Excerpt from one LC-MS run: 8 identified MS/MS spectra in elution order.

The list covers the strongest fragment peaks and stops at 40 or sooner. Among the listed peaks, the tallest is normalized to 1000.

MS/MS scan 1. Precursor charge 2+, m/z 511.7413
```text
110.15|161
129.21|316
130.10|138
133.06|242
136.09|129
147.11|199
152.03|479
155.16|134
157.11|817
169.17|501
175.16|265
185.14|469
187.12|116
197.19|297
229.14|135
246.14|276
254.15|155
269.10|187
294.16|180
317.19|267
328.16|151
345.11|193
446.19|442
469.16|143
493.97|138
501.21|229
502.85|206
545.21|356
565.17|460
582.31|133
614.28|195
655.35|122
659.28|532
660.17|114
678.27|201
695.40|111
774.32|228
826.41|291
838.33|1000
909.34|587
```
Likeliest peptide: ALC[Carbamidomethyl]LGDM[Oxidation]AR (prob. 0.99)
Annotation:
ion	m/z
y1	175.16
y2	246.14
y5	565.17
y6	678.27
y7	838.33
b2	185.14
b3	345.11
y2-NH3	229.14
b3-NH3	328.16
a3	317.19
a2 or y1-H2O	157.11
precursor-H2O++	502.85

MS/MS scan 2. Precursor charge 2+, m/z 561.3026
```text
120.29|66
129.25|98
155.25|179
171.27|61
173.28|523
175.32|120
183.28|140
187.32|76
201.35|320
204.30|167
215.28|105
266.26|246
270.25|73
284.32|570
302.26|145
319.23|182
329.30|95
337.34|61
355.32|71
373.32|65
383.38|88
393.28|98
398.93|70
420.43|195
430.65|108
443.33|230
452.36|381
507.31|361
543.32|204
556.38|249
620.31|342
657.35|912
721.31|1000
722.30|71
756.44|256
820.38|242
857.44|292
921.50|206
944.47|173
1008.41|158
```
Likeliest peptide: LSTVTLNAM[Oxidation]R (prob. 0.99)
Annotation:
ion	m/z
y1	175.32
y3	393.28
y4	507.31
y5	620.31
y6	721.31
y7	820.38
y8	921.50
y9	1008.41
b2	201.35
b3	302.26
y8-H2O++	452.36
b2-H2O	183.28
b3-H2O	284.32
b4-H2O	383.38
a2	173.28
a4	373.32
y6 iso1	722.30

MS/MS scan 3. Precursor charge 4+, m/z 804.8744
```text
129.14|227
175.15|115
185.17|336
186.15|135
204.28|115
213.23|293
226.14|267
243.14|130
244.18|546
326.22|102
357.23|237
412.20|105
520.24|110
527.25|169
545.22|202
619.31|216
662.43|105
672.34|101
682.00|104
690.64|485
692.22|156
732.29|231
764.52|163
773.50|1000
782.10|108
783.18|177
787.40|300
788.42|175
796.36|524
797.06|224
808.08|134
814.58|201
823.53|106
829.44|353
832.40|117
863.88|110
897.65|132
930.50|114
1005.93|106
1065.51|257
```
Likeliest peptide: LVIENYPQGESEMVTM[Oxidation]PNHPNKPEM[Oxidation]GSR (prob. 0.85)
Annotation:
ion	m/z
y1	175.15
y6	692.22
y12++	690.64
y14++	814.58
y15++	863.88
b2	213.23
b3	326.22
b6	732.29
b7	829.44
y2-H2O	244.18
a2	185.17

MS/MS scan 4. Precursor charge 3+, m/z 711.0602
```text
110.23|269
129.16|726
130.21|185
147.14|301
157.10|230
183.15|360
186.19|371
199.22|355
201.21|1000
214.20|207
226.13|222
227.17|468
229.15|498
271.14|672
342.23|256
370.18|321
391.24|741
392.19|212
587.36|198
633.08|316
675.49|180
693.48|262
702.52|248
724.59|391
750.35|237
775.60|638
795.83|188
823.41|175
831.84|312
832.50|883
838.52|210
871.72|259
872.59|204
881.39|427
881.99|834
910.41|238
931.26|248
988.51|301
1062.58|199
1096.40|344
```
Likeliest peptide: GVNVVLTTGRPYAGVHSYLK (prob. 0.90)
Annotation:
ion	m/z
y1	147.14
y13++	724.59
y14++	775.60
y15++	831.84
y16++	881.39
y17++	931.26
y18++	988.51
b2	157.10
b3	271.14
b4	370.18
b14++	693.48
a2 or y1-H2O	129.16
a4 or b7++	342.23
Imm-H	110.23

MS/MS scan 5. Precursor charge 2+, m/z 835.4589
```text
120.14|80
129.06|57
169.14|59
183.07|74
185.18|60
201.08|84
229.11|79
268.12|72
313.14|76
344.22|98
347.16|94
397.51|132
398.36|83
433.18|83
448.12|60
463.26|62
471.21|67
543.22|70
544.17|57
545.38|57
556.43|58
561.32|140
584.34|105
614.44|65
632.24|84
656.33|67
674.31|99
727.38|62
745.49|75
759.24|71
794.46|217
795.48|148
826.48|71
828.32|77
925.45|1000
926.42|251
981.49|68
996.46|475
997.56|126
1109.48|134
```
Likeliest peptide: LTFAQIAPPPGSMALR (prob. 0.90)
Annotation:
ion	m/z
y8	828.32
y9	925.45
y9++	463.26
y10	996.46
y11	1109.48
b4	433.18
b5	561.32
b6	674.31
b7	745.49
b3-H2O	344.22
b5-H2O	543.22
b6-H2O	656.33
b7-H2O	727.38
precursor-H2O++	826.48
Imm-F	120.14
y9 iso1	926.42
y10 iso1	997.56

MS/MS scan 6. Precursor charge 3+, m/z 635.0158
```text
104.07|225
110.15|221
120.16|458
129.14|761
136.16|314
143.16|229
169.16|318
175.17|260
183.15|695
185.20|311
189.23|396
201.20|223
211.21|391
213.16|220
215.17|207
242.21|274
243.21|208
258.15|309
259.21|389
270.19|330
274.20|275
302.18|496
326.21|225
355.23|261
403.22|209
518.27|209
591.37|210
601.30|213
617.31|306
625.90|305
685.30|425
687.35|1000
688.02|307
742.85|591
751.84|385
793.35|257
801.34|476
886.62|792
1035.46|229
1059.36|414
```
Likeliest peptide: MGLVEPLKELFKDEVR (prob. 0.99)
Annotation:
ion	m/z
y1	175.17
y2	274.20
y3	403.22
y4	518.27
y6	793.35
y8	1035.46
y11++	687.35
y12++	751.84
y13++	801.34
y15++	886.62
y15+++	591.37
b2	189.23
b3	302.18
b4++	201.20
Imm-M	104.07
Imm-F	120.16

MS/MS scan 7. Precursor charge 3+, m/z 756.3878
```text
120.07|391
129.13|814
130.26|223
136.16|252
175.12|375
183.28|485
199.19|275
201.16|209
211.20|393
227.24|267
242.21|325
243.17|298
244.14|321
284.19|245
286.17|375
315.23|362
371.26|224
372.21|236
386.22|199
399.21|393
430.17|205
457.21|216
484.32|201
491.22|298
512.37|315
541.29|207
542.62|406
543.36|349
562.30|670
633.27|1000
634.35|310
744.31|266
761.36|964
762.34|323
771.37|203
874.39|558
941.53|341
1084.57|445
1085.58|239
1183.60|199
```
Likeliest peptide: LGDLIGEQDIEPLLQAANSDR (prob. 0.99)
Annotation:
ion	m/z
y1	175.12
y4	491.22
y5	562.30
y6	633.27
y7	761.36
y8	874.39
y10	1084.57
y10++	542.62
b3	286.17
b4	399.21
b5	512.37
b9	941.53
b11	1183.60
y7-NH3	744.31
a4	371.26
a5	484.32
a6	541.29
y6 iso1	634.35
y7 iso1	762.34
y10 iso1	1085.58

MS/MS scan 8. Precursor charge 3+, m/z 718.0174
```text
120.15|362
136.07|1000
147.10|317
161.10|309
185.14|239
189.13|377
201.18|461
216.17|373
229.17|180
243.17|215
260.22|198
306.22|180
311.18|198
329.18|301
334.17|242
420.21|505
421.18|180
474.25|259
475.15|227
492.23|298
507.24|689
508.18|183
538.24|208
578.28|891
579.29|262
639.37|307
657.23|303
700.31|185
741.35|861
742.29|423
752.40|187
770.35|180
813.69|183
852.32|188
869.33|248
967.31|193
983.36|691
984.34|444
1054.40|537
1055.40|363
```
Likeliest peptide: TSYSAFLSQLANQYASC[Carbamidomethyl]LK (prob. 0.99)
Annotation:
ion	m/z
y1	147.10
y2	260.22
y3	420.21
y4	507.24
y5	578.28
y6	741.35
y7	869.33
y8	983.36
y9	1054.40
b2	189.13
b6	657.23
b7	770.35
y2-NH3	243.17
y7-NH3	852.32
b3-H2O	334.17
b7-H2O	752.40
a2	161.10
b5-H2O or y8++	492.23
Imm-F	120.15
Imm-Y	136.07
y4 iso1	508.18
y5 iso1	579.29
y6 iso1	742.29
y8 iso1	984.34
y9 iso1	1055.40

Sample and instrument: The sample under study is from Salmonella phage SPN3US. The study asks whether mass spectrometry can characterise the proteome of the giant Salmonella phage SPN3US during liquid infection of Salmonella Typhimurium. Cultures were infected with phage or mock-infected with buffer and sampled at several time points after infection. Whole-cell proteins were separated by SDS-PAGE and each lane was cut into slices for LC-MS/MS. Recorded for this sample: material: cells; medium: M9CA medium with glucose. enzyme=trypsin. The experiment used Orbitrap Fusion Lumos as its mass spectrometer. Fragment masses are of low resolution, good to about 0.5 m/z.